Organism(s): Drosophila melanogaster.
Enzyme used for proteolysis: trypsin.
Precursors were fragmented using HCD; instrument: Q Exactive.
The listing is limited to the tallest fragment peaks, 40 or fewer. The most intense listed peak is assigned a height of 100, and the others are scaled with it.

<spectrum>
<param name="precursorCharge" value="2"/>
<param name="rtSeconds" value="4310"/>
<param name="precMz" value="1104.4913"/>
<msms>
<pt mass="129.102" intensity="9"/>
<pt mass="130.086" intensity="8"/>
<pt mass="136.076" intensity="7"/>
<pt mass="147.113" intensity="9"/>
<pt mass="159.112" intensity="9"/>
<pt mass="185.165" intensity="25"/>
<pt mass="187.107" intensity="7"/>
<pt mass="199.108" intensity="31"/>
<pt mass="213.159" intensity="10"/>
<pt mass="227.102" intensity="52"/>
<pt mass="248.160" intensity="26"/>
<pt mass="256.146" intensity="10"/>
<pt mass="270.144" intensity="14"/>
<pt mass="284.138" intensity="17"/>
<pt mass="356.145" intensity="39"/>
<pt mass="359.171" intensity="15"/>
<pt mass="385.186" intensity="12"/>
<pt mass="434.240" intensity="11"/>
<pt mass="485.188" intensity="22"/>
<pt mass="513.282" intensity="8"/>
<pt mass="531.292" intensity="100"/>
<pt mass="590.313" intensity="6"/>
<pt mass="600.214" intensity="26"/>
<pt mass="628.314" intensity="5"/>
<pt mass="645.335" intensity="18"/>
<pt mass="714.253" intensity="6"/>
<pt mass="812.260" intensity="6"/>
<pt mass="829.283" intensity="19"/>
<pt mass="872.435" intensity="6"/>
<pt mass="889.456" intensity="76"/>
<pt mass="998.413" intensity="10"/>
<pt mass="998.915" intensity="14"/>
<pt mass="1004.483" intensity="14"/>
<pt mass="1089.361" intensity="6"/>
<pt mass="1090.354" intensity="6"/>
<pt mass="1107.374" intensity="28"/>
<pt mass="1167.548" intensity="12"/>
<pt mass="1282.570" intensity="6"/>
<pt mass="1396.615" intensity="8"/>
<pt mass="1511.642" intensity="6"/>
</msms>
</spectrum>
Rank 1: VLPEEEDNDYDPFNPWTK
How sure: confident
Close rivals: none
Modified residues: none; Chemical formula: C100H138N22O35; Monoisotopic mass: 2206.9695 Da; Share of listed intensity explained: 86%; Bonds covered: 12 of 17; Precursor neutral mass: 2206.968 Da; Residues whose order the peaks leave open: V1-L2, P3-E6, P12-F13
Assignments: {"129.102": "y1-H2O", "130.086": "y1-NH3", "136.076": "imm. Y", "147.113": "y1", "185.165": "a2", "199.108": "int(PE-CO)", "213.159": "b2", "227.102": "int(PE)", "248.160": "y2", "256.146": "int(PW-CO)", "284.138": "int(PW)", "356.145": "int(PEE)", "359.171": "int(PFN)", "385.186": "int(PWT)", "434.240": "y3", "485.188": "int(PEEE)", "513.282": "y4-H2O", "531.292": "y4", "600.214": "int(PEEED)", "628.314": "y5-NH3", "645.335": "y5", "714.253": "int(PEEEDN)", "872.435": "y7-NH3", "889.456": "y7", "998.413": "y16 2+", "998.915": "y16 2+ iso1", "1004.483": "y8", "1167.548": "y9", "1282.570": "y10", "1396.615": "y11", "1511.642": "y12"}